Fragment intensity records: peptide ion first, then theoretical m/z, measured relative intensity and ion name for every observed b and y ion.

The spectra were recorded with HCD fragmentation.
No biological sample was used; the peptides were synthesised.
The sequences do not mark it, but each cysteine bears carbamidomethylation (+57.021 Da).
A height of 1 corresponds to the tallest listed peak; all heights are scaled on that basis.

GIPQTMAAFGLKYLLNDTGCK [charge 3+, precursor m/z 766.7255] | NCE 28
147.113  0.04 = y1
171.113  0.12 = b2
364.165  0.03 = y3
465.213  0.15 = y4
606.308  0.07 = y10++
691.361  0.04 = y12++
694.282  0.12 = y6
764.895  0.05 = y13++
800.414  0.09 = y14++
807.367  0.16 = y7
835.932  0.17 = y15++
901.452  0.19 = y16++
917.455  0.08 = b9
920.451  0.12 = y8
951.976  0.95 = y17++
1016.006  0.25 = y18++
1064.532  1.00 = y19++
1083.514  0.16 = y9
1211.609  0.04 = y10
1381.714  0.04 = y12

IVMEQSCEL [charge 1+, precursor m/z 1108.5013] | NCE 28
213.160  0.90 = b2
344.200  0.68 = b3
421.175  0.44 = y3
473.243  1.00 = b4
601.301  0.85 = b5
636.266  0.61 = y5
688.333  0.71 = b6
896.349  0.52 = y7
977.407  0.96 = b8

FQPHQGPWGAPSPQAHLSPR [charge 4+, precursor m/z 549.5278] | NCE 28
175.119  0.01 = y1
272.172  0.04 = y2
276.134  0.39 = b2
305.177  0.04 = y5++
340.696  0.01 = y6++
348.167  0.02 = b6++
359.204  0.09 = y3
363.865  0.22 = y10+++
387.544  0.01 = y11+++
396.693  0.01 = b7++
453.251  0.58 = y8++
472.288  0.08 = y4
489.733  0.03 = b8++
496.767  0.14 = y9++
500.928  0.05 = y14+++
510.246  0.03 = b4
518.243  0.07 = b9++
519.936  0.01 = y15+++
545.294  0.88 = y10++
553.762  0.04 = b10++
562.622  0.01 = y16+++
580.812  0.11 = y11++
608.308  0.13 = y17+++
609.323  0.35 = y12++
638.305  0.01 = b5
640.659  1.00 = y18+++
680.384  0.09 = y6
695.326  0.07 = b6
702.363  0.07 = y13++
750.889  0.06 = y14++
779.400  0.11 = y15++
808.442  0.04 = y7
843.429  0.07 = y16++
905.495  0.15 = y8
978.458  0.01 = b8
992.527  0.04 = y9
1035.479  0.04 = b9
1089.580  0.12 = y10
1106.517  0.05 = b10
1217.639  0.02 = y12

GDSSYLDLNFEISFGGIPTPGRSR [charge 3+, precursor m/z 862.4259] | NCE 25
173.056  0.07 = b2
175.119  0.10 = y1
260.088  0.07 = b3
286.667  0.03 = y5++
347.120  0.07 = b4
385.717  0.11 = y7++
499.281  0.04 = y10++
510.183  0.11 = b5
616.331  0.10 = y12++
623.267  0.09 = b6
672.873  0.09 = y13++
673.374  0.07 = y6
737.394  0.13 = y14++
810.928  0.19 = y15++
867.950  0.47 = y16++
924.492  0.43 = y17++
982.005  0.98 = y18++
1038.547  1.00 = y19++
1120.079  0.41 = y20++
1163.595  0.16 = y21++
1207.111  0.07 = y22++

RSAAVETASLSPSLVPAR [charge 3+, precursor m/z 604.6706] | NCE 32
175.119  0.25 = y1
343.209  0.31 = y3
370.227  0.32 = y7++
442.277  0.14 = y4
485.283  0.08 = b5
537.283  0.12 = b11++
555.361  0.15 = y5
614.326  0.26 = b6
629.325  0.08 = b13++
642.393  0.24 = y6
715.373  0.09 = b7
735.402  0.14 = b15++
739.446  1.00 = y7
786.410  0.33 = b8
826.478  0.37 = y8
873.442  0.31 = b9
1073.559  0.12 = b11

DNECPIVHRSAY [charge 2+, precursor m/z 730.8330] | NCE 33
182.081  0.04 = y1
230.077  0.58 = b2
253.118  0.01 = y2
359.120  0.57 = b3
366.693  0.02 = y6++
423.235  0.02 = y7++
471.761  0.23 = y8++
496.251  0.22 = y4
519.150  0.10 = b4
551.777  0.15 = y9++
561.261  0.03 = b9++
604.777  0.03 = b10++
616.203  0.02 = b5
616.298  0.07 = y10++
633.310  0.55 = y5
640.296  0.04 = b11++
673.320  0.03 = y11++
729.287  0.02 = b6
732.379  0.40 = y6
828.356  0.01 = b7
845.463  0.12 = y7
942.516  1.00 = y8
965.415  0.01 = b8
1102.546  0.15 = y9
1231.589  0.03 = y10

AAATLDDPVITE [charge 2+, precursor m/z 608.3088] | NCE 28
143.081  0.11 = b2
148.060  0.81 = y1
214.119  0.22 = b3
249.108  1.00 = y2
362.192  0.08 = y3
461.261  0.05 = y4
543.277  0.06 = b6
658.304  0.07 = b7
854.425  0.26 = b9
967.509  0.11 = b10
1068.557  0.06 = b11

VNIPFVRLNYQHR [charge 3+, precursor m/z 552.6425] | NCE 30
175.119  0.03 = y1
214.119  0.29 = b2
327.203  0.02 = b3
543.302  0.02 = y8++
616.836  0.07 = y9++
665.362  1.00 = y10++
721.904  0.15 = y11++
778.926  0.09 = y12++
830.427  0.01 = y6

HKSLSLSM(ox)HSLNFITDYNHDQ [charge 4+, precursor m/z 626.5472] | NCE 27
147.076  0.02 = y1
266.161  0.05 = b2
338.638  0.01 = y5++
399.162  0.09 = y3
446.675  0.09 = y7++
451.231  0.13 = b12+++
500.254  0.10 = b13+++
513.205  0.07 = y4
562.779  0.01 = b10++
571.631  0.09 = b15+++
619.322  0.06 = b11++
666.393  0.01 = b6
676.343  0.61 = b12++
690.315  0.12 = y11++
749.877  1.00 = b13++
791.295  0.22 = y6
806.419  0.13 = b14++
892.343  0.86 = y7
914.457  0.03 = b16++

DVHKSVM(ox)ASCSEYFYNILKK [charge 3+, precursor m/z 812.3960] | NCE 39
147.113  1.00 = y1
275.208  0.52 = y2
352.162  0.74 = b3
388.292  0.36 = y3
480.257  0.29 = b4
501.376  0.16 = y4
567.289  0.23 = b5
615.419  0.14 = y5
778.482  0.27 = y6
925.551  0.21 = y7
1088.614  0.21 = y8

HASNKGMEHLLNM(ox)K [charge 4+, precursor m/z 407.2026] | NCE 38
147.113  0.42 = y1
199.103  0.03 = b6+++
209.103  1.00 = b2
294.148  0.18 = y2
296.135  0.17 = b3
331.484  0.02 = b9+++
386.213  0.07 = y6++
408.191  0.14 = y3
410.178  0.13 = b4
428.193  0.06 = b8++
444.225  0.03 = y11+++
496.722  0.31 = b9++
516.254  0.02 = y8++
521.275  0.16 = y4
538.273  0.04 = b5
544.765  0.05 = y9++
553.264  0.11 = b10++
609.806  0.02 = b11++
634.359  0.04 = y5
855.378  0.11 = b8

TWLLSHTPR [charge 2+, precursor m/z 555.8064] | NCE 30
175.119  0.05 = y1
255.643  0.01 = y4++
272.172  0.11 = y2
288.134  0.87 = b2
299.159  0.05 = y5++
355.701  0.07 = y6++
373.219  0.12 = y3
401.218  0.28 = b3
412.243  0.27 = y7++
505.283  0.17 = y8++
510.278  0.17 = y4
514.302  0.02 = b4
597.310  0.58 = y5
710.394  0.79 = y6
738.393  0.01 = b6
823.478  1.00 = y7
839.441  0.01 = b7

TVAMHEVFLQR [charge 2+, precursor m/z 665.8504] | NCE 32
175.119  0.34 = y1
201.123  0.61 = b2
272.160  0.66 = b3
416.262  0.12 = y3
464.754  1.00 = y7++
530.274  0.34 = y8++
540.260  0.13 = b5
563.330  0.23 = y4
565.792  0.67 = y9++
615.327  0.09 = y10++
662.398  0.45 = y5
669.302  0.13 = b6
791.441  0.83 = y6
915.439  0.11 = b8
928.500  0.81 = y7
1059.540  0.28 = y8
1130.578  0.62 = y9

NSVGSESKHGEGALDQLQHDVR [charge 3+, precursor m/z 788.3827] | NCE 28
175.119  0.05 = y1
202.082  0.07 = b2
274.187  0.15 = y2
301.151  0.05 = b3
448.241  0.03 = y7++
505.754  0.03 = y8++
526.273  0.03 = y4
654.332  0.03 = y5
719.358  0.03 = y13++
734.837  0.03 = b15++
767.416  0.03 = y6
787.887  1.00 = y14++
851.935  0.02 = y15++
895.451  0.08 = y16++
959.972  0.04 = y17++
983.454  0.02 = b10
1003.488  0.05 = y18++
1010.501  0.04 = y8
1031.999  0.35 = y19++
1045.480  0.13 = b20++
1081.533  0.10 = y20++
1251.644  0.02 = y11
1437.708  0.03 = y13